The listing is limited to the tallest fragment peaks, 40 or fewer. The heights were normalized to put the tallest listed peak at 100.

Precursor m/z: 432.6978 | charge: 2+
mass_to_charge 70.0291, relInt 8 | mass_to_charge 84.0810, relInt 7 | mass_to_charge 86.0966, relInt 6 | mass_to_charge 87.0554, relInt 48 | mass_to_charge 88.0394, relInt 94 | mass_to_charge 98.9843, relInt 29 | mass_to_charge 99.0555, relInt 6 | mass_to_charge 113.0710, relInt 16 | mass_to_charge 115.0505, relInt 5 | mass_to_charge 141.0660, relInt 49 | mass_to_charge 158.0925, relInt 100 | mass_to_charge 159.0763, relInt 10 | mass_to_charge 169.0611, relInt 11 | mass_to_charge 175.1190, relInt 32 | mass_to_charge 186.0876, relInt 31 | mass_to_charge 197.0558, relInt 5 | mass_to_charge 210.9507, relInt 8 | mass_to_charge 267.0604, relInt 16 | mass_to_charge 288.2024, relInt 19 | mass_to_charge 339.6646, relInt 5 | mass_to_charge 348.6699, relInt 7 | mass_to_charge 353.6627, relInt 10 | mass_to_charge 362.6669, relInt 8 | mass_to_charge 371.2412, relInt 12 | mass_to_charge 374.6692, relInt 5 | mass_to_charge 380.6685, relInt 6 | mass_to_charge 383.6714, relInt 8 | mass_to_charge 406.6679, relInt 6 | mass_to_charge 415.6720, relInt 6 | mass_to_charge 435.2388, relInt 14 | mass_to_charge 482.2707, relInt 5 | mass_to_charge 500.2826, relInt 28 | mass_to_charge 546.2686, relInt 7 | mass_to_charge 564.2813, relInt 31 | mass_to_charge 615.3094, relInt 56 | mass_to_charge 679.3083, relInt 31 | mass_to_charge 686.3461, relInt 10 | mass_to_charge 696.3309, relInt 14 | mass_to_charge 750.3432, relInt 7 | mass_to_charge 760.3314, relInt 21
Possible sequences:
1) NADEM(+15.99)LR: 99%
Chemical formula: C33H57N11O14S; Precursor error: +0.4 ppm; Share of listed intensity explained: 67%; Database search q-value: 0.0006; Precursor neutral mass: 863.381 Da; Order not shown by the fragments: none
Ions assigned: y1+ (175.1190), y2+ (288.2024), y3+ (435.2388), y4+ (564.2813), y5+ (679.3083), y6+ (750.3432), b2+ (186.0876), y3-CH4SO+ (371.2412), y4-CH4SO+ (500.2826), y4-H2O+ (546.2686), y5-CH4SO+ (615.3094), y6-CH4SO+ (686.3461), b2-NH3+ (169.0611), a1+ (87.0554), a2+ (158.0925), immonium L/I (86.0966), immonium D (88.0394)

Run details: Conditions of this sample: organism: Helicobacter pylori. The protease here was trypsin.